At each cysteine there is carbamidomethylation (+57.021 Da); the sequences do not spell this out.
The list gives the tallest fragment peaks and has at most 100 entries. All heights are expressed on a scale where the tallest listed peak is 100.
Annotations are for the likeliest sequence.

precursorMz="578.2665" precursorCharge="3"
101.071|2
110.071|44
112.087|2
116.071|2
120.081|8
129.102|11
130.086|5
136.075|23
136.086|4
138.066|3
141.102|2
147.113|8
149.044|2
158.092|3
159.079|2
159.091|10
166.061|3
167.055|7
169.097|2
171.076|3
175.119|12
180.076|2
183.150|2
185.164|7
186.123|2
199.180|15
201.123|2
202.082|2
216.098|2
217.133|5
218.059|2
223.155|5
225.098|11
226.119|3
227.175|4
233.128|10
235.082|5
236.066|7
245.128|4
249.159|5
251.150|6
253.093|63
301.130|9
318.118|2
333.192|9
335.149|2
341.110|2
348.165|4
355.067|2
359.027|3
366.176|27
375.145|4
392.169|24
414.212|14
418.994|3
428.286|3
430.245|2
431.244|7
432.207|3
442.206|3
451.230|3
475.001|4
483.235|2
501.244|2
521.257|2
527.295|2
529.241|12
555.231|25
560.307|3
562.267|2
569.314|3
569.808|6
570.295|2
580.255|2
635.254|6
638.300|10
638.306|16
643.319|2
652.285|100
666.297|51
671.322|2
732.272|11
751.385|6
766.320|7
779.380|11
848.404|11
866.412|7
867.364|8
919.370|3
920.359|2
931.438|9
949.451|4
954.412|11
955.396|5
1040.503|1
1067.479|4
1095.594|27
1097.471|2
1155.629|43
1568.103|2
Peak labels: y(1) = 175.119 | y(2) = 335.149 | y(3) = 392.169 | y(4) = 555.231 | y(5) = 652.285 | y(6) = 766.320 | y(7) = 867.364 | y(8) = 954.412 | y(9) = 1067.479 | b(2) = 253.093 | b(3) = 366.176 | b(4) = 529.241 | b(5) = 666.297 | b(6) = 779.380 | b(7) = 866.412 | y(1)-NH3 = 158.092 | y(2)-NH3 = 318.118 | y(3)-NH3 = 375.145 | y(5)-NH3 = 635.254 | b(2)-H2O = 235.082 | b(3)-H2O = 348.165 | b(7)-H2O = 848.404 | b(8)-H2O = 949.451 | a(2) = 225.098 | a(4) = 501.244 | a(5) = 638.300 | a(6) = 751.385 | internal LS = 201.123 | internal TN = 216.098 | internal GC = 218.059 | internal HI-CO = 223.155 | internal HI = 251.150 | internal YH = 301.130 | internal HIY = 414.212 | internal IYHL = 527.295 | immonium H = 110.071 | immonium R-NH3 = 112.087 | immonium Y = 136.075
Proposed sequence: DHIYHLSTNPYGCR
Conf.: 0.99
PTMs: only the fixed ones
Chemical formula: C75H109N23O23S
Precursor error: -0.6 ppm
Intensity explained: 62%
Measured neutral mass: 1731.778 Da
Order not shown by the fragments: D1-H2

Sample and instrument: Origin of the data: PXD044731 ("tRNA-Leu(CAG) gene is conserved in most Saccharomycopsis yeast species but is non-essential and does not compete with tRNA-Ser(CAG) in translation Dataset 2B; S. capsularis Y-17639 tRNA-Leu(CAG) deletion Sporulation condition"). Species: Saccharomycopsis capsularis. Cells scraped from YM agar after 24 days; Preomics iST lysis, LysC/trypsin digestion, optional iST fractionation; C18 nanoLC (60 or 180 min gradient) on Q Exactive, data-dependent top-12 HCD. Conditions of this sample: strain: NRRL Y-17639; genotype: tRNA-Leu(CAG) deletion; material: cells; treatment: sporulation condition; medium: YM agar; time: 24 days at 25 °C. Cleaved with trypsin. The instrument in this experiment was Q Exactive. Fragment m/z values are singly charged equivalents where a charge could be assigned, and as recorded otherwise.